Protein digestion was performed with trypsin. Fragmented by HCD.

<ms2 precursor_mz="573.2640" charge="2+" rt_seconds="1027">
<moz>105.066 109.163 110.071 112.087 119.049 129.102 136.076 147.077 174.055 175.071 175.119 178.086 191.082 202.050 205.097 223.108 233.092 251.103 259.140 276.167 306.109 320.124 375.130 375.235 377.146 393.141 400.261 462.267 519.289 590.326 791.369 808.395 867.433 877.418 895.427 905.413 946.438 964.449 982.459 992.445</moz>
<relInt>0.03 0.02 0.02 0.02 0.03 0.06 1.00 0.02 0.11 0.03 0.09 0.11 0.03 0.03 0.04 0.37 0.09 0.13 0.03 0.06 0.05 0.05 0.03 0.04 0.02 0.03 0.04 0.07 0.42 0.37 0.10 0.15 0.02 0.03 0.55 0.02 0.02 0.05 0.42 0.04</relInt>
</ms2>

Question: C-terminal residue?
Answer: R, arginine.

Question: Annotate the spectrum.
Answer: 112.087 imm(R-NH3), 136.076 imm(Y), 147.077 internal-SS-CO, 175.071 internal-SS, 175.119 y1, 223.108 a2, 233.092 b2-H2O, 251.103 b2, 259.140 y2-NH3, 276.167 y2, 306.109 internal-SW[+31.9898], 320.124 b3-H2O, 375.130 internal-SSW[+31.9898]-H2O, 375.235 y3, 377.146 internal-SW[+31.9898]A, 393.141 internal-SSW[+31.9898], 462.267 y4, 519.289 y5, 590.326 y6, 791.369 y7-NH3, 808.395 y7, 877.418 y8-H2O, 895.427 y8, 964.449 y9-H2O, 982.459 y9

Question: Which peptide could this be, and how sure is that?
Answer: YSSW[+31.9898]AGSVTR
Certainty: highly likely, 90%

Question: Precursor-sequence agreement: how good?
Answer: The deviation from the calculated m/z of 573.2647 is -1.3 ppm.